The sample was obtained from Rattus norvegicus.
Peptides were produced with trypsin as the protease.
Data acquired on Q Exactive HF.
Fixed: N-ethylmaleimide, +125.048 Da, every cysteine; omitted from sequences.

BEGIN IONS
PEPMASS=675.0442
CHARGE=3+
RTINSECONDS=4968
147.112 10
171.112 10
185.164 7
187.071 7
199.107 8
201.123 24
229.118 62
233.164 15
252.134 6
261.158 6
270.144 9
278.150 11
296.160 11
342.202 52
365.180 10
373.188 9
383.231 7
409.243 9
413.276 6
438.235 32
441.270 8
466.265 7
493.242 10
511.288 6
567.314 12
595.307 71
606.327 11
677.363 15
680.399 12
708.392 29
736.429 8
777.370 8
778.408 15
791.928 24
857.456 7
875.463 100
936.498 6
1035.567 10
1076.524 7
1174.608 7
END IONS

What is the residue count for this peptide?
Residue count: 19.

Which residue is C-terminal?
K, that is, lysine.

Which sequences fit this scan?
VELVPPTLGEIPTAIQSMK, 0.99

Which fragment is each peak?
| m/z | ion |
|---|---|
| 147.11 | y1 |
| 278.15 | y2 |
| 493.24 | y4 |
| 606.33 | y5 |
| 677.36 | y6 |
| 778.41 | y7 |
| 875.46 | y8 |
| 438.24 | y8++ |
| 1174.61 | y11 |
| 791.93 | y15++ |
| 229.12 | b2 |
| 342.20 | b3 |
| 441.27 | b4 |
| 736.43 | b7 |
| 1035.57 | b10 |
| 857.46 | y8-H2O |
| 201.12 | a2 |
| 413.28 | a4 |
| 171.11 | int(LG) |
| 187.07 | int(GE) |
| 199.11 | int(PT) |
| 252.13 | int(PTA-H2O) |
| 270.14 | int(PTA) |
| 296.16 | int(PPT) |
| 409.24 | int(PPTL) |
| 466.27 | int(PPTLG) |
| 511.29 | int(PTAIQ) |
| 595.31 | int(PPTLGE) |

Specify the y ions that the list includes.
y1, y2, y4, y5, y6, y7, y8, y11 and y15.